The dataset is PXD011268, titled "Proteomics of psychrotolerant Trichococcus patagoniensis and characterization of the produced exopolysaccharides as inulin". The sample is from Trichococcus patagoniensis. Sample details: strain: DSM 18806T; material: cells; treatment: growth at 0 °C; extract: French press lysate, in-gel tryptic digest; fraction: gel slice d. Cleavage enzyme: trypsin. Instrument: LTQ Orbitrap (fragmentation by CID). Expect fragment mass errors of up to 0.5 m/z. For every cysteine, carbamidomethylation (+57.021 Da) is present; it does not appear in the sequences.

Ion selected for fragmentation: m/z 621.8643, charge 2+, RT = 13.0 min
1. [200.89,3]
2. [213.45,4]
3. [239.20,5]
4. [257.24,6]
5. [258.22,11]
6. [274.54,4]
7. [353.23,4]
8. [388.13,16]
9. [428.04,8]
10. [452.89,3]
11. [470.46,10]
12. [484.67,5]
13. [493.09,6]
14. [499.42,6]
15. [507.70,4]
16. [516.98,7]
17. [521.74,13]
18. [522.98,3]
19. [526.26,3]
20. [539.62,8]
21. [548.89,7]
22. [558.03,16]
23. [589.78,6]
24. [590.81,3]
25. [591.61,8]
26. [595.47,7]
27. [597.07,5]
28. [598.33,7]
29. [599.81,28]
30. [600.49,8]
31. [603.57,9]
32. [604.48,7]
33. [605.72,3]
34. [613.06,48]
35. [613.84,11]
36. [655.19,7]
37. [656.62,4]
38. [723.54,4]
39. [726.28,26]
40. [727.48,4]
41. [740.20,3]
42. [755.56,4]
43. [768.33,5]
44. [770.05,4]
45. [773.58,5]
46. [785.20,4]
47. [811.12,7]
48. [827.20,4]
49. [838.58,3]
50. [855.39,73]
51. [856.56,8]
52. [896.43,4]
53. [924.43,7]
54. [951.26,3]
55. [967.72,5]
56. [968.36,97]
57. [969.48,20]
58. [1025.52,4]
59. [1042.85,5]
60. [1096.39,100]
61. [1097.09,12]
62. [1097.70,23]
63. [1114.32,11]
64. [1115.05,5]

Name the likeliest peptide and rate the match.
TVLRQQELQK
How sure: 0.99
Lower-ranked matches: none found

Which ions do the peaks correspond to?
200.89 -> b2 | 388.13 -> y3 | 470.46 -> b4 | 516.98 -> y4 | 521.74 -> y8 2+ | 598.33 -> b5 | 613.06 -> parent-H2O 2+ | 726.28 -> b6 | 855.39 -> b7 | 856.56 -> b7 iso1 | 968.36 -> b8 | 969.48 -> b8 iso1 | 1025.52 -> y8-NH3 | 1096.39 -> b9

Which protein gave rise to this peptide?
Large ribosomal subunit protein uL29 (rpmC, A0A2T5IP75), residues 55 to 64.

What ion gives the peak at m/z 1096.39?
The peak at m/z 1096.39 is assigned to b9, which represents the first 9 residues (TVLRQQELQ), charge 1+.

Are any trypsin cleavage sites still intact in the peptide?
Missed sites: 1, after R4.

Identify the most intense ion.
m/z 1096.39 is due to b9, that is, the first 9 residues (TVLRQQELQ), charge 1+.